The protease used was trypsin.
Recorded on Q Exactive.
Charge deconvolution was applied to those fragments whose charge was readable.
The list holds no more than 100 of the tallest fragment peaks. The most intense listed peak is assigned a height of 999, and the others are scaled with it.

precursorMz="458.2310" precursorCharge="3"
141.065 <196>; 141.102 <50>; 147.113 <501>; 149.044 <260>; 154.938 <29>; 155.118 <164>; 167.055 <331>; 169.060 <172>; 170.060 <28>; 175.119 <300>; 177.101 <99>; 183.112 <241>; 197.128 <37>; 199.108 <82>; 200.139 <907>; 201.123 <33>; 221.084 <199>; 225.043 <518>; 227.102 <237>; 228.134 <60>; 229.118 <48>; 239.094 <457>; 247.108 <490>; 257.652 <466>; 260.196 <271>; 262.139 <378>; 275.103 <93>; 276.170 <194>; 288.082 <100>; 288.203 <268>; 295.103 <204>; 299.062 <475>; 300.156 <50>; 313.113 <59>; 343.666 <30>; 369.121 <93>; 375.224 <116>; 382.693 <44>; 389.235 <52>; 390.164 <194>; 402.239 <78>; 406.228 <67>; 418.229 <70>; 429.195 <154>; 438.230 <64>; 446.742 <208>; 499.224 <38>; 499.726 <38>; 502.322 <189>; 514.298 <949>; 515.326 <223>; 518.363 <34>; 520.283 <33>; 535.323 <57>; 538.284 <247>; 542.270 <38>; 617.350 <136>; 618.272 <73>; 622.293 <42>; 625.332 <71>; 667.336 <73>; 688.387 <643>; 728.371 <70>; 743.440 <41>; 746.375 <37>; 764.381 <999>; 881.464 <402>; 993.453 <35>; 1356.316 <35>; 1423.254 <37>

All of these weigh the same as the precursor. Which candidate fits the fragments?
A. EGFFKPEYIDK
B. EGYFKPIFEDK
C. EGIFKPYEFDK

A = EGFFKPEYIDK. The b and y ion matches total 10 for A, 3 for B and 4 for C.

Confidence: very strong, 99%
Peak annotations:
y1: 147.11
b2-H2O: 169.06
y2: 262.14
y3: 375.22
y6²⁺: 382.69
int. PEY: 390.16
y7-NH3²⁺: 438.23
y7²⁺: 446.74
b8²⁺: 499.73
y8²⁺: 520.28
y4: 538.28
int. PEYID: 618.27
y5: 667.34
y6-H2O: 746.38
y6: 764.38